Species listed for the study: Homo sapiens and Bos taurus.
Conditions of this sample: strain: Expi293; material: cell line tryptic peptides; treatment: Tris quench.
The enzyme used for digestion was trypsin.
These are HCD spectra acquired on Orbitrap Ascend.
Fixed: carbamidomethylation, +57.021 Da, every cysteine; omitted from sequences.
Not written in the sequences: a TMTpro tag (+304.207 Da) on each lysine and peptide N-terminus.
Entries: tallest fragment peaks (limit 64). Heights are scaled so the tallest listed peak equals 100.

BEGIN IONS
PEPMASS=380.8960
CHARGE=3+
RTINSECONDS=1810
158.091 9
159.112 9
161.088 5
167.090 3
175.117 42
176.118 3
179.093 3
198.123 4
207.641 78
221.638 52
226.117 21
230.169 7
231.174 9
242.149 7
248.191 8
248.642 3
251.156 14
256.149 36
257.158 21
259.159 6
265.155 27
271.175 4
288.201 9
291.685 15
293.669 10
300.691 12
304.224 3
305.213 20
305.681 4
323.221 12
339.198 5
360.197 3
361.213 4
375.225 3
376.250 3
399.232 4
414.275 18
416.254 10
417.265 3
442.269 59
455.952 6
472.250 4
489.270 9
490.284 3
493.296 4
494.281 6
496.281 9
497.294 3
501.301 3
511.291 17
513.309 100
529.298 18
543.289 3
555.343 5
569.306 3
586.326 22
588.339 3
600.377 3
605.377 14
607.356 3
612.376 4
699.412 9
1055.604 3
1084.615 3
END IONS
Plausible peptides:
1) HSVPQIR [0.99]
Matched intensity: 63% | Backbone bonds with an ion: 6 of 6 | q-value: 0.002 | Protein: E3 ubiquitin-protein ligase listerin (LTN1, O94822) | Residues: 266-272 | Protein's organism: Homo sapiens | Neutral mass: 1139.666 Da
Annotated peaks:
mz,ion
175.117,y1
288.201,y2
416.254,y3
513.309,y4
257.158,y4(2+)
612.376,y5
699.412,y6
442.269,b1
221.638,b1(2+)
529.298,b2
265.155,b2(2+)
158.091,y1-NH3
271.175,y2-NH3
399.232,y3-NH3
496.281,y4-NH3
248.642,y4-NH3(2+)
511.291,b2-H2O
256.149,b2-H2O(2+)
305.681,b3-H2O(2+)
414.275,a1
501.301,a2
600.377,a3
198.123,internal PQ-CO
226.117,internal PQ
242.149,internal QI
339.198,internal PQI
305.213,cleaved tag